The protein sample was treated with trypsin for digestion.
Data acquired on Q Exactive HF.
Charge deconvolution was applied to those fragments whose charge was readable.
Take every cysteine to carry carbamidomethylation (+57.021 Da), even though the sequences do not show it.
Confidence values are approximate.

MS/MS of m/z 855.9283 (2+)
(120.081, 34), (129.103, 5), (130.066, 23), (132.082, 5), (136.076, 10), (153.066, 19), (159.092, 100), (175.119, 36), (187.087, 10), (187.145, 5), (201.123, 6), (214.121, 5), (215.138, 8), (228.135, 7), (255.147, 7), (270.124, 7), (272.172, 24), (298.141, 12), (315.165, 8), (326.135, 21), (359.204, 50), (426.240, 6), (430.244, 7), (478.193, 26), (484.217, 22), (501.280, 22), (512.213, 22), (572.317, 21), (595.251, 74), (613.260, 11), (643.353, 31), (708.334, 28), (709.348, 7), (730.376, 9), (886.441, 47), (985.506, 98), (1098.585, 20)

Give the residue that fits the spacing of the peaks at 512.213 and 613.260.
The gap is 101.047, which matches threonine (T), residue mass 101.048.

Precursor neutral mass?
1709.842 Da, calculated as (m/z − 1.00728) × 2.

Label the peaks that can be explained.
- immonium W, 159.092
- y10, 985.506
- b5-H2O, 595.251
- y3, 359.204
- y9, 886.441
- y1, 175.119
- y7, 643.353
- b6-H2O, 708.334
- y2, 272.172
- y5, 501.280
- a4, 484.217
- b4, 512.213
- y6, 572.317
- b3, 326.135
- y11, 1098.585
- a3, 298.141
- b5, 613.260
- TI internal, 215.138
- y2-NH3, 255.147
- y4, 430.244
- TI-CO internal, 187.145
- VN internal, 214.121

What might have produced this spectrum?
1) [Gln->pyro-Glu]-QDVWTIVNEAAAASPR (confidence 99%)

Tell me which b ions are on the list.
b3, b4 and b5.

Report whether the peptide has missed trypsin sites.
No missed sites.

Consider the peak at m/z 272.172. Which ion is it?
The ion y2 accounts for m/z 272.172: the last 2 residues (PR), charge 1+.